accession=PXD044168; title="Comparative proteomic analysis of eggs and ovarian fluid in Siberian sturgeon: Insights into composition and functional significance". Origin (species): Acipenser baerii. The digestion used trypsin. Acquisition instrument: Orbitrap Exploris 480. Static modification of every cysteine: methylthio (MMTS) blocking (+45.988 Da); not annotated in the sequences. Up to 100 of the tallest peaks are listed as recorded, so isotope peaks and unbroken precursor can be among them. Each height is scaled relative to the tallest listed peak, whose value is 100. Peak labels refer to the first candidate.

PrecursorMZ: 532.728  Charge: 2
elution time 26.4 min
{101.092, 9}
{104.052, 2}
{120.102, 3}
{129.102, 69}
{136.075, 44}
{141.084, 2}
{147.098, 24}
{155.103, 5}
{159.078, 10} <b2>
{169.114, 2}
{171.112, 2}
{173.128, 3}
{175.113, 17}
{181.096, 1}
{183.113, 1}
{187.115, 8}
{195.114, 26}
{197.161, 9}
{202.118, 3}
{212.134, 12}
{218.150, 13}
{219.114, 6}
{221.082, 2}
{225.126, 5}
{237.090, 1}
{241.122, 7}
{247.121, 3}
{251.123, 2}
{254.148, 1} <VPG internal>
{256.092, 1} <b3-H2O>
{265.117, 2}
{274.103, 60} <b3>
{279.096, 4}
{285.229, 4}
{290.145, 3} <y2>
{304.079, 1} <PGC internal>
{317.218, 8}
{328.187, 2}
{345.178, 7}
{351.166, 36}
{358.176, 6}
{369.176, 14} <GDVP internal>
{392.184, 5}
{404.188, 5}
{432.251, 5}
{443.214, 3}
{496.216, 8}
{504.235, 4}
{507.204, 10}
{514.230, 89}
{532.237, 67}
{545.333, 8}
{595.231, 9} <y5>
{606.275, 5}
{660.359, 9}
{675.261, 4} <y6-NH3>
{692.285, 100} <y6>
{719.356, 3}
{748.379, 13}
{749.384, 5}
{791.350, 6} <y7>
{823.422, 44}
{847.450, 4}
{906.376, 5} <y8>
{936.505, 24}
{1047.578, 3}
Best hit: TGDVPGCVDR 99%
Elemental formula: C41H69N13O16S2; Theoretical neutral mass: 1063.4427 Da; Share of listed intensity explained: 24%; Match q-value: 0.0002; From protein: IgGFc-binding protein-like isoform X1 (FCGBP, A0AAD8FTB8); Location: 573-582; Residues whose order the peaks leave open: T1-G2, G6-V8, D9-R10
Probable co-eluting peptide: KLYDIDVAK (2+), giving 218.150 -> y2, 317.218 -> y3, 660.359 -> y6, 823.422 -> y7, 847.450 -> b7, 936.505 -> y8